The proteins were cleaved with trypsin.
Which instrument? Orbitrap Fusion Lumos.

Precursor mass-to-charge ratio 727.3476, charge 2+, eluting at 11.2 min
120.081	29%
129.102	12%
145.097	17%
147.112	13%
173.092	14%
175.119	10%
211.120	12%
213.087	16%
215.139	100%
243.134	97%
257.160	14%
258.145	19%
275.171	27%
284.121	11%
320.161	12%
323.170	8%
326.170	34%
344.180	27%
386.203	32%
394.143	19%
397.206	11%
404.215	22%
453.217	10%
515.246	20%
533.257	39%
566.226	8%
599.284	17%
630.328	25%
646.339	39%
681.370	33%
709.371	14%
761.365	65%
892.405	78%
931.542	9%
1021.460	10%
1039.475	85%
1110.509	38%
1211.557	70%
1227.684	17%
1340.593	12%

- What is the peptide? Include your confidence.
  IETAFMDIEEQK - secure, 99%

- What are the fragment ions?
  imm(F) = 120.08, y1-H2O = 129.10, internal-TA-CO = 145.10, y1 = 147.11, internal-TA = 173.09, a2 = 215.14, b2 = 243.13, y2-H2O = 257.16, y2-NH3 = 258.15, y2 = 275.17, internal-TAF = 320.16, b3-H2O = 326.17, b3 = 344.18, y3-H2O = 386.20, internal-FMD = 394.14, b4-H2O = 397.21, y3 = 404.22, y4-H2O = 515.25, y4 = 533.26, y5 = 646.34, y6 = 761.37, y7 = 892.41, y8-H2O = 1021.46, y8 = 1039.48, y9 = 1110.51, y10 = 1211.56, y11 = 1340.59

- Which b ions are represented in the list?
  b2 and b3.

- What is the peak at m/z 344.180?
  That's b3 at m/z 344.180, in other words the first 3 residues (IET), charge 1+.

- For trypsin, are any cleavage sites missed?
  The peptide contains none.